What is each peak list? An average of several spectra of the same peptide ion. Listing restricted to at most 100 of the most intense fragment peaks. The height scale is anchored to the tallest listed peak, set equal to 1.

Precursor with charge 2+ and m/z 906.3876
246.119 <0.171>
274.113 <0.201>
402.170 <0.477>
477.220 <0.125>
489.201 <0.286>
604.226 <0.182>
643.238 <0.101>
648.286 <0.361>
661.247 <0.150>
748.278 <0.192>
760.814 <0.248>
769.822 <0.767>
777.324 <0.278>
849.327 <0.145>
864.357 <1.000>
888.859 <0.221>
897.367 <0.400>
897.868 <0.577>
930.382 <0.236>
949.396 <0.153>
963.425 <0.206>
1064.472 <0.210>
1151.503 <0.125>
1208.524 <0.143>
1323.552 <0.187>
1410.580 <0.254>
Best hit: SWQSN(+0.98)GSTVSEGNENSK
Confidence: secure, 99%
Not ruled out: none
Modifications: deamidation on N5 | Chemical formula: C72H110N22O33 | Calculated monoisotopic mass: 1810.7606 Da | Intensity explained: 95% | Order not shown by the fragments: S1-W2, G12-N13, E14-K17
Labelled peaks: 864.357 y8; 769.822 y15²⁺; 897.868 parent-NH3²⁺; 402.170 b3; 897.367 parent-H2O²⁺; 648.286 y6; 489.201 b4; 777.324 y7; 1410.580 y14; 760.814 y15-H2O²⁺; 930.382 b9-H2O; 1064.472 y10; 963.425 y9; 274.113 b2; 748.278 b7; 1323.552 y13; 604.226 b5; 246.119 a2; 661.247 b6; 849.327 b8; 1208.524 y12; 477.220 y4; 1151.503 y11; 643.238 b6-H2O

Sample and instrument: Sample: Zea mays. Fragmentation technique: CID.